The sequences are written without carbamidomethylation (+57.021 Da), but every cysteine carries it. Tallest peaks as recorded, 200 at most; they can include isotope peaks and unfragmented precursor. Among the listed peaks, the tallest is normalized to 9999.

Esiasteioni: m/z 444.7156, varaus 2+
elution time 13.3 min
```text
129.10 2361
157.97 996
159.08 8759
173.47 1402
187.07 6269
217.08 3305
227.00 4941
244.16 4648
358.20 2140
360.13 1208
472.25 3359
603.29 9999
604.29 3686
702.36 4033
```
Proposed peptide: DAVMNNPK, secure
Formula: C36H61N11O13S; Matched intensity: 75%; Cleavages seen: 5 of 7; Order not shown by the fragments: D1-A2, P7-K8
Fragment assignments: y1-H2O+ 129.10, a2+ 159.08, b2+ 187.07, y2+ 244.16, y3+ 358.20, int(MNN) 360.13, y4+ 472.25, y5+ 603.29, y6+ 702.36

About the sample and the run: The sample was taken from Homo sapiens. Conditions of this sample: treatment: bait: KAT6A-TIF2 fusion. Proteins were proteolysed with trypsin. The instrument in this experiment was Orbitrap Exploris 480; ions were fragmented by HCD.